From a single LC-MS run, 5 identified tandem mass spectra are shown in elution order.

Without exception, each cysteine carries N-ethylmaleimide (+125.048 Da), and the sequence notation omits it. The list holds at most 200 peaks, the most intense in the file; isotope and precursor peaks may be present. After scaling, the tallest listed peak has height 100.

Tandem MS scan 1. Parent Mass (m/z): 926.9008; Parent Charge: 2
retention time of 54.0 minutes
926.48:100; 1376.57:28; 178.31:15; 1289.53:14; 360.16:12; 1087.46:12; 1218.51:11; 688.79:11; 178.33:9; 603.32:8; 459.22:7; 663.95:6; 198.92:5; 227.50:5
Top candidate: EFTVSAMHGDM[Oxidation]EQAQR
Reliability: 0.90
Could also be: none
Calculated mass: 1851.7880 Da | Error: -0.5 ppm | Backbone bonds with an ion: 4 of 15 | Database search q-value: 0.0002
Peak assignments:
360.16	b3-H2O
459.22	b4-H2O
688.79	y12(2+)
1087.46	y9
1218.51	y10
1289.53	y11
1376.57	y12

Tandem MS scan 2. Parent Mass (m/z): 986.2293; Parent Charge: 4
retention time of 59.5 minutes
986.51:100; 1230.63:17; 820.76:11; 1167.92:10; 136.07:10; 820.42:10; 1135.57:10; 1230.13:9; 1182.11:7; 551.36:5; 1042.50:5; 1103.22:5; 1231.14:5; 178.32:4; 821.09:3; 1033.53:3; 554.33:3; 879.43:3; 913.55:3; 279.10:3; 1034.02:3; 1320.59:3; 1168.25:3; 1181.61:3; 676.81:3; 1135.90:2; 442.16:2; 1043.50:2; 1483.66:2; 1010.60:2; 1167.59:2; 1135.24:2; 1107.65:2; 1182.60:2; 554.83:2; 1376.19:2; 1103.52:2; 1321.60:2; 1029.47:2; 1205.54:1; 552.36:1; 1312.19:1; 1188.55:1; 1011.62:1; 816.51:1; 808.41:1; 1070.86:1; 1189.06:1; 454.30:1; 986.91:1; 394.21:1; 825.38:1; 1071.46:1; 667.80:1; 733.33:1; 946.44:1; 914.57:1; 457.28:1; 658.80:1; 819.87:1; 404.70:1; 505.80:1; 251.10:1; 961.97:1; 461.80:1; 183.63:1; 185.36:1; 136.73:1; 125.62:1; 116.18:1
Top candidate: YDYPPPPQAYGAYPPAQPSYHHYSSPPPPPAPPPLK
Reliability: 0.90
Could also be: none
Calculated mass: 3940.8889 Da | Error: -0.2 ppm | Backbone bonds with an ion: 15 of 35 | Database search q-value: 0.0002
Peak assignments:
136.07	immonium Y
251.10	a2
279.10	b2
394.21	internal PPQA
442.16	b3
454.30	y4
457.28	y9(2+)
505.80	y10(2+)
551.36	y5
552.36	y5+i
554.33	y11(2+)
554.83	y11(2+)+i
733.33	b6
816.51	y8
820.42	y23(3+)
820.76	y23(3+)+i
821.09	y23(3+)+2i
913.55	y9
1010.60	y10
1029.47	b9
1033.53	y19(2+)
1107.65	y11
1135.24	y32(3+)
1167.59	y33(3+)
1181.61	y22(2+)
1182.11	y22(2+)+i
1182.60	y22(2+)+2i
1230.13	y23(2+)
1230.63	y23(2+)+i
1231.14	y23(2+)+2i
1320.59	b12
1321.60	b12+i
1483.66	b13

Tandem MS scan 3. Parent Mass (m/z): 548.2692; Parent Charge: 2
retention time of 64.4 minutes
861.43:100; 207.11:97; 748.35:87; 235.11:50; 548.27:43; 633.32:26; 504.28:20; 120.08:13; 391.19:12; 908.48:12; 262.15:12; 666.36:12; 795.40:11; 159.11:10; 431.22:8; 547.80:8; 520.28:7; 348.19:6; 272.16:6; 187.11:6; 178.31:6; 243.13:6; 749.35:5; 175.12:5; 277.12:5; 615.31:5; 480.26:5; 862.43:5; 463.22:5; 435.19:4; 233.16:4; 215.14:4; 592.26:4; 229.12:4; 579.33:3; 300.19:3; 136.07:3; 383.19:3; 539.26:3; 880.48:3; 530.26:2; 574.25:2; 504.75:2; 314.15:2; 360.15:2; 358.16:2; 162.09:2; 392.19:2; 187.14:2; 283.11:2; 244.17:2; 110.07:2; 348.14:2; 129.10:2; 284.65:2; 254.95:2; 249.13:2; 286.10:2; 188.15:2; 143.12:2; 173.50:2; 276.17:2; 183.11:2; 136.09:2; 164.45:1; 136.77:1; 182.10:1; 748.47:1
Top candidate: SFLDEIESR
Reliability: 0.99
Could also be: none
Calculated mass: 1094.5244 Da | Error: -0.5 ppm | Backbone bonds with an ion: 8 of 8 | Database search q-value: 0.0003
Peak assignments:
120.08	immonium F
175.12	y1
207.11	a2
215.14	internal EI-CO
229.12	internal LD
235.11	b2
243.13	internal EI
262.15	y2
348.19	b3
358.16	internal LDE
391.19	y3
431.22	y7(2+)
463.22	b4
504.28	y4
504.75	y8(2+)
539.26	precursor-H2O(2+)
574.25	b5-H2O
592.26	b5
615.31	y5-H2O
633.32	y5
748.35	y6
749.35	y6+i
861.43	y7
862.43	y7+i

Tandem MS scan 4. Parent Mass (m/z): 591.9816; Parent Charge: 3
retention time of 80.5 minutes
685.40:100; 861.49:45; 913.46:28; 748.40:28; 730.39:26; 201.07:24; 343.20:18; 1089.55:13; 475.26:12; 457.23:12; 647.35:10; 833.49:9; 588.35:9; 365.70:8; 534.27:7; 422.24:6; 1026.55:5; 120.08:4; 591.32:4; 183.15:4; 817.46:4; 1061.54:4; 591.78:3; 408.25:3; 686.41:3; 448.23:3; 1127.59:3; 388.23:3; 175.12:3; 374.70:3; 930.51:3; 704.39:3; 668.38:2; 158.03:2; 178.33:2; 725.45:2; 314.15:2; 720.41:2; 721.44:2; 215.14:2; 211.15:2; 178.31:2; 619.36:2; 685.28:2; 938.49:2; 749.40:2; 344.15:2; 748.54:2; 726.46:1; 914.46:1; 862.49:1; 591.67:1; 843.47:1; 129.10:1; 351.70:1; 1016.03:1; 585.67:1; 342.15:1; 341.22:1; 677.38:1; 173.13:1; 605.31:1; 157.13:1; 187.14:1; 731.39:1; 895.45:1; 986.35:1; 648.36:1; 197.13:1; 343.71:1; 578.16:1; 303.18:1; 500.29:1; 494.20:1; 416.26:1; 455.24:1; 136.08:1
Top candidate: RETFLTLCPLSNVR
Reliability: 0.99
Could also be: none
Calculated mass: 1772.9243 Da | Error: -0.8 ppm | Backbone bonds with an ion: 9 of 13 | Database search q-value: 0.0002
Peak assignments:
120.08	immonium F
175.12	y1
183.15	internal PL-CO
187.14	internal LT-CO
197.13	internal LT-H2O
211.15	internal PL
215.14	internal LT
314.15	internal LC-CO
342.15	internal LC
343.20	y6(2+)
343.71	y6(2+)+i
365.70	b6-H2O(2+)
374.70	b6(2+)
388.23	y3
422.24	b7-H2O(2+)
448.23	y7-H2O(2+)
457.23	y7(2+)
475.26	y4
534.27	b4
588.35	y5
619.36	a5
647.35	b5
648.36	b5+i
668.38	y6-NH3
685.40	y6
686.41	y6+i
720.41	a6
730.39	b6-H2O
731.39	b6-H2O+i
748.40	b6
749.40	b6+i
833.49	a7
843.47	b7-H2O
861.49	b7
862.49	b7+i
895.45	y7-H2O
913.46	y7
914.46	y7+i
1026.55	y8
1061.54	a8
1089.55	b8
1127.59	y9

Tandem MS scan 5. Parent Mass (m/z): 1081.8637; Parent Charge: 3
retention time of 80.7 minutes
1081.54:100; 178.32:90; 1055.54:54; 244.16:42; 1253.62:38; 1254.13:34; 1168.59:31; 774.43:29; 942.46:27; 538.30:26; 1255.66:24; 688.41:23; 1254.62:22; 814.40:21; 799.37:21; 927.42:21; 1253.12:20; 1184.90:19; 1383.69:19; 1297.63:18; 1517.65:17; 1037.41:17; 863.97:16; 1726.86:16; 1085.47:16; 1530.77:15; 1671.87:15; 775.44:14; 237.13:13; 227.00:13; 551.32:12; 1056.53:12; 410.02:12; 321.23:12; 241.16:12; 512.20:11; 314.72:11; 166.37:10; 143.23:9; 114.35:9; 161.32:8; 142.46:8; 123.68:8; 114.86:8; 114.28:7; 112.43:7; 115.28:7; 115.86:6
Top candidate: AMRDPEVQQIM[Oxidation]SDPVFQSILQQAQQDPK
Reliability: 0.90
Could also be: none
Calculated mass: 3242.5700 Da | Error: -0.2 ppm | Backbone bonds with an ion: 11 of 27 | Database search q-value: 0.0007
Peak assignments:
244.16	y2
799.37	b7
814.40	y7
863.97	y15(2+)
927.42	b8
942.46	y8
1055.54	y9
1056.53	y9+i
1168.59	b10
1255.66	y11
1383.69	y12
1517.65	b13
1530.77	y13

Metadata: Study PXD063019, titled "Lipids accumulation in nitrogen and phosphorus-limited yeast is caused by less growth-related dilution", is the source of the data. Organisms in this study: Yarrowia lipolytica and Rhodotorula toruloides. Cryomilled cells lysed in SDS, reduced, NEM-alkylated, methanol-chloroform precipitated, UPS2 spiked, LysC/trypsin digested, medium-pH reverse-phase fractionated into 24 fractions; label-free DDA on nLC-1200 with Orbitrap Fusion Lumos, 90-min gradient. Protein digestion was performed with trypsin. Fragmentation by HCD.